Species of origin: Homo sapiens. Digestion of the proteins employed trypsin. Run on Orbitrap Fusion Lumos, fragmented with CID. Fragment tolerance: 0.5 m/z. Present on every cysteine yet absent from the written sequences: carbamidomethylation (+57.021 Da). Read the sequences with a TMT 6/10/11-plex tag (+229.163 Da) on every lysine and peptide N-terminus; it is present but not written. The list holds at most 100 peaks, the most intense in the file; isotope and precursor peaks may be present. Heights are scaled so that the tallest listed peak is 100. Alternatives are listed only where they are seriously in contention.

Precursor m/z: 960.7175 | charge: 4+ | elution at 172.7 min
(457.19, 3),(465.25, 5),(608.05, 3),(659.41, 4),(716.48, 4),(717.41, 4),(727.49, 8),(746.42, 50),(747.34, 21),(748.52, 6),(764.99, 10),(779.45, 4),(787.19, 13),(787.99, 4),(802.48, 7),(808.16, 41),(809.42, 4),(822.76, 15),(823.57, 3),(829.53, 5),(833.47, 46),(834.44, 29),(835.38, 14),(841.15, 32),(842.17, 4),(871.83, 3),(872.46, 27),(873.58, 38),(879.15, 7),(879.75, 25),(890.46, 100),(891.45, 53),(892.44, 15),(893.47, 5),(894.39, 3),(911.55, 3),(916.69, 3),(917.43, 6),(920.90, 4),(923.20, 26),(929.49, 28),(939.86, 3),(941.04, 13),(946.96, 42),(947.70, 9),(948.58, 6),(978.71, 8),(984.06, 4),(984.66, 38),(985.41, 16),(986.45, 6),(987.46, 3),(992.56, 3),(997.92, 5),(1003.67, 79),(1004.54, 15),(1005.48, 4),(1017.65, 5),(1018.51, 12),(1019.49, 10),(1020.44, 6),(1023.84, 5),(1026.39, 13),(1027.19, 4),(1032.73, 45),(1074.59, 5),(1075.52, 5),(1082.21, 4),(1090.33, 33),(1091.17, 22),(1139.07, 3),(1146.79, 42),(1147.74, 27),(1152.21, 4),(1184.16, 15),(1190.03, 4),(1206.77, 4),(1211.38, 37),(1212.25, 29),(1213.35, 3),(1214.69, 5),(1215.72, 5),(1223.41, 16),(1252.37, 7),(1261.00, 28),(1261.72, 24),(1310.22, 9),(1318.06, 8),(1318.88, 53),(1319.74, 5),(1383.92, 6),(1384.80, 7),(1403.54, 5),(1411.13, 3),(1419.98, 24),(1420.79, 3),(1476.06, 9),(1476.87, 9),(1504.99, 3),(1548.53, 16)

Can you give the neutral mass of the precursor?
The value is 3838.841 Da, the product of (m/z − 1.00728) and 4.

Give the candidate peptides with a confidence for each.
EMQVTEAPVTQEAVNGHGALEVDMALGSPEMDVR [0.99]

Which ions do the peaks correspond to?
746.42 y6+
747.34 y6+ isotope
787.19 b12++
833.47 y7+
834.44 y7+ isotope
872.46 y8-H2O+
890.46 y8+
891.45 y8+ isotope
929.49 b6-H2O+
992.56 y19++
1003.67 y9+
1004.54 y9+ isotope
1018.51 b7+
1026.39 b17++
1074.59 y10+
1090.33 b19++
1146.79 b20++
1211.38 b21++
1214.69 b9+
1215.72 b9+ isotope
1261.00 b22++
1383.92 b24++
1476.06 b26++

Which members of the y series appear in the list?
y6, y7, y8, y9, y10 and y19.

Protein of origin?
DNA-directed RNA polymerase I subunit RPA34 (POLR1G, O15446), residues 178 to 211.

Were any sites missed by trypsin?
Missed cleavages: none.

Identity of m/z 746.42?
m/z 746.42 = y6+; the last 6 residues (PEMDVR), charge 1+.